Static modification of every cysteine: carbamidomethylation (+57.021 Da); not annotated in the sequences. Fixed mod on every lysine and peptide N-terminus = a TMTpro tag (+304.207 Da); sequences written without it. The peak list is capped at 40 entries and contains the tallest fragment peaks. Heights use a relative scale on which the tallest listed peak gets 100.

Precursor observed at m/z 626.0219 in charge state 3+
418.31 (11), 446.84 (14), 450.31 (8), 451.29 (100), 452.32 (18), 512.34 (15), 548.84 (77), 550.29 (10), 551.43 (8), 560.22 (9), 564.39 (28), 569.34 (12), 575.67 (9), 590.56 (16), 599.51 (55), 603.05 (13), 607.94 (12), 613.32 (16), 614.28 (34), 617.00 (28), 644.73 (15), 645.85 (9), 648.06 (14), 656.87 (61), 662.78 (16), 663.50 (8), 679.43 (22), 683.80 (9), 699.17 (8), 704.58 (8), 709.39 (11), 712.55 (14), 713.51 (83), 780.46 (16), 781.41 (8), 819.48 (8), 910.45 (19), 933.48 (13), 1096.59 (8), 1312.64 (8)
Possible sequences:
1. LCQLNYTDIK (99%)
Mods: only the fixed ones; Calculated mass: 1875.0421 Da; Backbone bonds with an ion: 7 of 9; Protein's organism: Homo sapiens; Precursor neutral mass: 1875.044 Da; Residues the ladder does not order: C2-L4
Marked peaks: 418.31 (b1), 451.29 (y1), 452.32 (y1 isotope), 548.84 (b6^2), 550.29 (a2), 560.22 (b2-H2O), 564.39 (y2), 590.56 (b7-H2O^2), 599.51 (b7^2), 648.06 (b8-H2O^2), 656.87 (b8^2), 679.43 (y3), 704.58 (b9-H2O^2), 713.51 (b9^2), 780.46 (y4), 781.41 (y4 isotope), 819.48 (b4), 933.48 (b5), 1096.59 (b6), 1312.64 (b8)

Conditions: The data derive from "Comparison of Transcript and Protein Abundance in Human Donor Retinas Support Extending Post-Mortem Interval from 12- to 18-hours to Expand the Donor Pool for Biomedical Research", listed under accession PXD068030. The sample was sourced from Homo sapiens. Sample conditions: material: retina (macular punch inferior to fovea); mixed in multiplex: post-mortem interval 12 h and 18 h, 7 donors; fraction: high pH fraction 31% acetonitrile. Proteins were proteolysed with trypsin. Instrument: Orbitrap Eclipse (fragmentation by CID). Fragments were measured at unit resolution, so match them within 0.5 m/z.